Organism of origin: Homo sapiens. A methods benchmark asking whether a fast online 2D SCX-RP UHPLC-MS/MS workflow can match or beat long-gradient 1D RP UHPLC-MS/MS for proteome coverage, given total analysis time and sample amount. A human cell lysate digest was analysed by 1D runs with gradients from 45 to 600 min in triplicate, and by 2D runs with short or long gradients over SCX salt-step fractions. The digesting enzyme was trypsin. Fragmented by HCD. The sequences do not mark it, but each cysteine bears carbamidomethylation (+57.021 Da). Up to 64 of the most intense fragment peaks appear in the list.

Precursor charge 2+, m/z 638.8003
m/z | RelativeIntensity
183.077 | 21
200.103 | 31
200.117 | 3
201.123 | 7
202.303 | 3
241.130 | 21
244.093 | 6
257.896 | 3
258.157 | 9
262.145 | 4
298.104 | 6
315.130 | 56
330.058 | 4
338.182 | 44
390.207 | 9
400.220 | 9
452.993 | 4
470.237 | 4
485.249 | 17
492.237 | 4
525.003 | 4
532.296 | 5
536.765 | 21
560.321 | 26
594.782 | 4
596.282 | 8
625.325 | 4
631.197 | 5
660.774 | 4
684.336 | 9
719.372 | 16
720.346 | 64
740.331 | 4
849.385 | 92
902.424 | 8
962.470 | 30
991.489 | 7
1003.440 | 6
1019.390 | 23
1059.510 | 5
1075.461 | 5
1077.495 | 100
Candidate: AQDIQ[Deamidated]CGLQSR (99%)
Mods: deamidation on Q5; Monoisotopic mass: 1275.5877 Da; Intensity explained: 61%; Bonds covered: 6 of 10; Protein match: NudC domain-containing protein 2 (NUDCD2, Q8WVJ2); Taxon: Homo sapiens; Observed mass: 1275.586 Da
Identified fragments: b2-NH3 (183.077); b2 (200.103); int. QD (244.093); b3-NH3 (298.104); b3 (315.130); y3 (390.207); y5 (560.321); y6 (720.346); y7 (849.385); y8 (962.470); y9 (1077.495)